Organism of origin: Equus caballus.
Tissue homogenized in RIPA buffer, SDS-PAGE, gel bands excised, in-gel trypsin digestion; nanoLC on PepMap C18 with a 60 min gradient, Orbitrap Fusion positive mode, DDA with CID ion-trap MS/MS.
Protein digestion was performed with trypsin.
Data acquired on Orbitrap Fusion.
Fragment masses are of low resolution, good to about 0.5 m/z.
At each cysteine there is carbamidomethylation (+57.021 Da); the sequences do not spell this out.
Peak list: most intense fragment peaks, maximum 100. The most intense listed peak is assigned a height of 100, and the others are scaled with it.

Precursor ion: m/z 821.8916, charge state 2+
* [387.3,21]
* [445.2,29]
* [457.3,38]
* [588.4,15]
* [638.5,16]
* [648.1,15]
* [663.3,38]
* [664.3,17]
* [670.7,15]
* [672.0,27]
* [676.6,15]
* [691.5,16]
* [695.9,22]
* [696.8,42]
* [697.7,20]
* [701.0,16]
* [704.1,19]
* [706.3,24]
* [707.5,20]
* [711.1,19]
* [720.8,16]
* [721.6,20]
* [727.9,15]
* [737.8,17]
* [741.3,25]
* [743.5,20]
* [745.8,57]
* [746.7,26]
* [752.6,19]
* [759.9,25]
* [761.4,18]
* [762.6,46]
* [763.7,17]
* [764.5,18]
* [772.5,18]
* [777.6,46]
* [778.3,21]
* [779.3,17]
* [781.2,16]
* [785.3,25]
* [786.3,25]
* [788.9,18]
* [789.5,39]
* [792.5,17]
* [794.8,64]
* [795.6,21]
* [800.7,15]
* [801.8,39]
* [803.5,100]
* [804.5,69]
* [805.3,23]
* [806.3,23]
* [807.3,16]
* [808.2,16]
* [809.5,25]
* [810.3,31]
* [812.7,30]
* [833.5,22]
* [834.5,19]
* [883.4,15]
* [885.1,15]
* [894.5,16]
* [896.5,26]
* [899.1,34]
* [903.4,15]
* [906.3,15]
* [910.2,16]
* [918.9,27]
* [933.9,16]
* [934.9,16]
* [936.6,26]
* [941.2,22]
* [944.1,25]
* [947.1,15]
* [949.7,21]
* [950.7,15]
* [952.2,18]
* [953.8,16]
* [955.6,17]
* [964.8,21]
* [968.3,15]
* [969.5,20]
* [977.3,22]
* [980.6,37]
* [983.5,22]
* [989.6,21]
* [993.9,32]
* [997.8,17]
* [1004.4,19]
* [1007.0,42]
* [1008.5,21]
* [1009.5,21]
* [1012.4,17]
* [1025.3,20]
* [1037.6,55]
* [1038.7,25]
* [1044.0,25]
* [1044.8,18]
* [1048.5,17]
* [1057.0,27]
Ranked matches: {"DM[+15.9949]ETIGFAVYEVPR": "90%"}
Modified residues: oxidation on M2
Error: -1.3 ppm
Matched intensity: 12%
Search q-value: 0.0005
Source protein: Calpain-1 catalytic subunit (CAPN1, A0A9L0T9Z7)
Organism: Equus caballus
Fragment ions: b5-H2O (588.4), b6 or y5 (663.3), y6 (762.6), y6 M+1 (763.7), b7 (810.3), y7 (833.5), y8 (980.6), y9 (1037.6), y9 M+1 (1038.7)